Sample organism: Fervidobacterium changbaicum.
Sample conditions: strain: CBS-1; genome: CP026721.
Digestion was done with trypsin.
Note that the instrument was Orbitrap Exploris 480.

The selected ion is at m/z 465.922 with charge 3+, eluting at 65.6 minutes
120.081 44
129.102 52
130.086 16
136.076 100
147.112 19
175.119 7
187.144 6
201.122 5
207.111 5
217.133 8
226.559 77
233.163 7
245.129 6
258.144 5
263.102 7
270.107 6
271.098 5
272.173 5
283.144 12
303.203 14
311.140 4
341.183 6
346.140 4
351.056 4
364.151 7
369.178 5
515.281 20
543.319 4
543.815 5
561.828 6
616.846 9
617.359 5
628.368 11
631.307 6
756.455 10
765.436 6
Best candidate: YFDTLKIPDGVK (confidence 0.99)
Chemical formula: C66H102N14O19
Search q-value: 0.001
Precursor neutral mass: 1394.744 Da
Fragment matches:
y(1): 147.11
y(3): 303.20
y(5): 515.28
y(5)²⁺: 258.14
y(6): 628.37
y(7): 756.46
y(10)²⁺: 543.32
y(11)²⁺: 616.85
b(2): 311.14
y(1)-H2O: 129.10
y(1)-NH3: 130.09
a(2): 283.14
internal FD: 263.10
internal PDG: 270.11
internal FDT-H2O: 346.14
internal FDT: 364.15
internal PDGV: 369.18
Imm-F: 120.08
Imm-Y: 136.08